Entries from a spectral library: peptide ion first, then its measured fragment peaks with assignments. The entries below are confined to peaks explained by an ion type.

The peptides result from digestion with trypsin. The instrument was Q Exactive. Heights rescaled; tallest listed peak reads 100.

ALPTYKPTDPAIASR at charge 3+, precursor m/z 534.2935
136.076 23 immonium Y
141.102 8 internal PA-28
157.134 44 a2
158.092 4 y1-17
159.076 3 internal AS
169.097 10 internal PA
171.113 20 internal PT-28
175.119 18 y1
181.097 19 internal PT-18
183.149 3 internal LP-28
185.092 3 internal DP-28
185.129 11 b2
199.108 17 internal PT
211.144 4 internal LP
213.087 5 internal DP
226.155 2 internal KP
245.124 4 y2-17
256.166 5 internal AIA
262.151 5 y2
282.180 3 b3
292.165 17 internal YK
296.124 3 internal PTD-18
307.684 9 y6^2
314.135 8 internal PTD
316.162 4 y3-17
333.188 24 y3
344.160 12 internal PTY-18
353.220 2 internal PAIA
362.171 4 internal PTY
442.231 5 internal KPTD
446.272 33 y4
464.247 3 y9^2
482.225 2 internal PTDPA
490.267 6 internal PTYK
517.310 20 y5
528.295 6 y10^2
614.362 100 y6
729.388 5 y7
830.434 4 y8
910.466 3 y9-17
927.490 47 y9
1055.581 3 y10
1066.551 3 b10-18
Certainty: very high

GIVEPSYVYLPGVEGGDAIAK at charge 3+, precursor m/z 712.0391
129.102 28 y1-18
130.087 10 y1-17
136.076 100 immonium Y
143.118 53 a2
147.113 16 y1
171.113 42 b2
200.139 8 y2-18
201.123 22 y2-17
218.150 31 y2
254.150 28 internal PGV
268.168 8 internal LPG
270.181 27 b3
301.115 18 internal GGDA
330.144 30 internal PSY-18
331.237 8 y3
348.155 36 internal PSY
383.192 28 internal PGVE
399.223 10 b4
402.273 23 y4
447.222 33 internal PSYV
497.235 11 internal PGVEGG
507.267 32 y11^2
574.323 10 y6
610.290 13 internal PSYVY
631.341 49 y7
723.371 10 internal PSYVYL
742.370 10 y8-18
746.375 9 b7
760.382 40 y8
845.441 9 b8
859.448 12 y9
916.475 29 y10
1013.525 71 y11
Certainty: very high